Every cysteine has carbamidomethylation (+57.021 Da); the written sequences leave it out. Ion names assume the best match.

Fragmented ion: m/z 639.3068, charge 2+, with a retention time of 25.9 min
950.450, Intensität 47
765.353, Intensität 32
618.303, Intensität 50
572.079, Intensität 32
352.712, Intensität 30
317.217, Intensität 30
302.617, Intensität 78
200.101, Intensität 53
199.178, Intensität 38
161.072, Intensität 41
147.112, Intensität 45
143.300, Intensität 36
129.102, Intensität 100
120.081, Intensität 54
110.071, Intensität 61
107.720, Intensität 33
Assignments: 120.081 imm F, 129.102 y1-H2O, 147.112 y1, 200.101 b2, 317.217 y3, 618.303 y6, 950.450 y9
Likeliest peptide: AQQNAFDDAVAK
Match confidence: 90%
Competing matches: none
Chemical formula: C54H84N16O20
Theoretical neutral mass: 1276.6048 Da
Intensity explained: 50%
Cleavages seen: 5 of 11
Protein match: Class E vacuolar protein-sorting machinery protein HSE1 (ASPBRDRAFT_37047, A0A1L9V1P0)
Precursor neutral mass: 1276.599 Da
Stretches of unproven order: A1-Q2, N4-F6, D7-A9, V10-A11

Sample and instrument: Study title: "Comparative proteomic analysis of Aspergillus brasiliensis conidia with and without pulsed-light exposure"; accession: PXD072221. The sample derives from Aspergillus brasiliensis CBS 101740. Experimental condition: strain: CBS 101740; material: conidia; treatment: pulsed light; dose: 1.24 J/cm2. Digestion enzyme: trypsin. The spectra were recorded on Q Exactive HF.